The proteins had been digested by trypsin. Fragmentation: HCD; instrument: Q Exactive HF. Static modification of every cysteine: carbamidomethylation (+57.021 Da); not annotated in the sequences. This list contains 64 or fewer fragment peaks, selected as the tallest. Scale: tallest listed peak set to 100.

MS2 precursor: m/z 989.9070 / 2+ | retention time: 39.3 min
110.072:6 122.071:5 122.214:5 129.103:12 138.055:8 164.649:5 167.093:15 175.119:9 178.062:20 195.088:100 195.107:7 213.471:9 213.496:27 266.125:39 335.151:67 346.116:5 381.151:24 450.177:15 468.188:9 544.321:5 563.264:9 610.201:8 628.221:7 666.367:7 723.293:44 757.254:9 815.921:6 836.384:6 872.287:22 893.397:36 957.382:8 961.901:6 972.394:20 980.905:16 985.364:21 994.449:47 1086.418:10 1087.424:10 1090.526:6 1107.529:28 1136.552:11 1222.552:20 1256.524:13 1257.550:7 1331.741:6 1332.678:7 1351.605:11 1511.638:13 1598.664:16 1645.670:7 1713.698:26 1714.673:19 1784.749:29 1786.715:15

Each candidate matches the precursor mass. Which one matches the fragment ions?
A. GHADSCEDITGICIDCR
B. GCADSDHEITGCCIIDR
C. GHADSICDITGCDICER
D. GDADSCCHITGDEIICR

Candidate A. Matched b and y fragment ions: 25 for A, 8 for B, 9 for C and 2 for D.

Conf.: 99%
Fragment annotation: 110.072: immonium H; 167.093: a2; 175.119: y1; 195.088: b2; 266.125: b3; 335.151: y2; 381.151: b4; 450.177: y3; 468.188: b5; 563.264: y4; 610.201: b6-H2O; 628.221: b6; 723.293: y5; 757.254: b7; 836.384: y6; 872.287: b8; 893.397: y7; 957.382: a9; 980.905: precursor-H2O++; 985.364: b9; 994.449: y8; 1086.418: b10; 1087.424: b10 iso1; 1107.529: y9; 1222.552: y10; 1256.524: b12; 1351.605: y11; 1511.638: y12; 1598.664: y13; 1713.698: y14; 1784.749: y15; 1786.715: b16-H2O